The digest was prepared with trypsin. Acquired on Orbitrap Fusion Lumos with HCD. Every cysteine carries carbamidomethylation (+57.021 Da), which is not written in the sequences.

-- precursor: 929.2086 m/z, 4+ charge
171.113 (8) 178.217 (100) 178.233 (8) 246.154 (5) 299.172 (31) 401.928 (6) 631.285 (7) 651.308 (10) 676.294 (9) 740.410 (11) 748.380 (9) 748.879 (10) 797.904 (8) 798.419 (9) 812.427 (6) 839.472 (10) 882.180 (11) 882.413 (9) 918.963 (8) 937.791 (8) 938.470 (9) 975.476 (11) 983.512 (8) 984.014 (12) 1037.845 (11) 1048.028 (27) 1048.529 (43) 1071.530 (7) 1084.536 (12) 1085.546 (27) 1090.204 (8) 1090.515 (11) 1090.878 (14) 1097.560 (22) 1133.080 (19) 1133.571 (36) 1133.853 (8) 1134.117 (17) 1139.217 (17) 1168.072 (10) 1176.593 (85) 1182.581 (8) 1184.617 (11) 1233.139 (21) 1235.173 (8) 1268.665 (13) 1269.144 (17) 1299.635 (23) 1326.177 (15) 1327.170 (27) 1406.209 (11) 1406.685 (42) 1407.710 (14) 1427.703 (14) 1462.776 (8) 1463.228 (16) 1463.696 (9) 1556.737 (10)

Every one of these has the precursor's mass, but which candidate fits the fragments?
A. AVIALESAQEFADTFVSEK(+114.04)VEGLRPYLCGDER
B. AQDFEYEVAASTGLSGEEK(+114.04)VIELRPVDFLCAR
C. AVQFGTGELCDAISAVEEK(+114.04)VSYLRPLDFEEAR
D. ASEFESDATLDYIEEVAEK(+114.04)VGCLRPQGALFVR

Chosen: C (AVQFGTGELCDAISAVEEK(+114.04)VSYLRPLDFEEAR).

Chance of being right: 0.99
Ion assignments: 1176.593 (y19^2), 1048.529 (y16^2 iso1), 299.172 (b3), 1048.028 (y16^2), 1097.560 (y17^2), 1233.139 (y20^2), 1133.080 (y18^2), 1139.217 (y29^3), 1326.177 (y22^2), 1268.665 (y21^2), 984.014 (y15^2 iso1), 1406.209 (y23^2), 975.476 (y24^3), 748.879 (y12^2 iso1), 651.308 (y5), 1168.072 (y19-17^2), 748.380 (y12^2), 171.113 (b2), 937.791 (y23^3), 983.512 (y15^2), 797.904 (y13^2), 1090.204 (y28^3), 246.154 (y2)